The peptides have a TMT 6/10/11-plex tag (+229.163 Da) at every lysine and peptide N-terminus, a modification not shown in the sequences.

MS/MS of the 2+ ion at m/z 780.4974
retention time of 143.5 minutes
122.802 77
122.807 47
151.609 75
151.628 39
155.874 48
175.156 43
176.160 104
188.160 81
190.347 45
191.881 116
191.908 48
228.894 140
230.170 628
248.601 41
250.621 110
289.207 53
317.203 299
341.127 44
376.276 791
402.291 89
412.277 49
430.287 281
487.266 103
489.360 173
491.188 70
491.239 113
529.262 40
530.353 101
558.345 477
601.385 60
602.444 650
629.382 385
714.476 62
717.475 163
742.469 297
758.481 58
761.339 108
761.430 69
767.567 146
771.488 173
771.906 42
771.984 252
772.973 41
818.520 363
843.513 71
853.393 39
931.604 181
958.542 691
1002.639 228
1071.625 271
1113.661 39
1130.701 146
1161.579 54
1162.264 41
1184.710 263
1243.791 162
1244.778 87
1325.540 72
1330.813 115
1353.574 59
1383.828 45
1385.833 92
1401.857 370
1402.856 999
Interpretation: SLQALTDLIK
Match probability: 99%
Modified residues: only the fixed ones
Molecular formula: C65[13C]8H128N14[15N]2O20
Monoisotopic mass: 1558.9700 Da
Share of listed intensity explained: 66%
Protein match: GTPase HflX (hflX, A0AAP8J1B5)
Protein's organism: Lacticaseibacillus rhamnosus
Order not fixed by the main ion series: none
Fragment matches: 376.276 y(1) | 489.360 y(2) | 602.444 y(3) | 717.475 y(4) | 818.520 y(5) | 931.604 y(6) | 1002.639 y(7) | 1130.701 y(8) | 1243.791 y(9) | 317.203 b(1) | 430.287 b(2) | 558.345 b(3) | 629.382 b(4) | 742.469 b(5) | 843.513 b(6) | 958.542 b(7) | 1071.625 b(8) | 1184.710 b(9) | 412.277 b(2)-H2O | 289.207 a(1) | 402.291 a(2) | 530.353 a(3) | 601.385 a(4) | 714.476 a(5) | 771.488 precursor-H2O 2+ | 771.984 precursor-NH3 2+ | 230.170 whole tag

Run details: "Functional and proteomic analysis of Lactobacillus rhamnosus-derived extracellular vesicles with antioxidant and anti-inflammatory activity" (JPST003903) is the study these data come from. The origin of the sample is Lacticaseibacillus rhamnosus. Sample details: strain: BS-Pro-8 (KCTC 15876BP); material: bacterial vesicles (extracellular vesicles and cell-derived vesicles, pooled); method: TMT 6-plex, nano-LC C18, Orbitrap Exploris 480; tmt channels: extracellular vesicles and cell-derived vesicles. Digestion of the proteins employed trypsin. Dissociation method: HCD.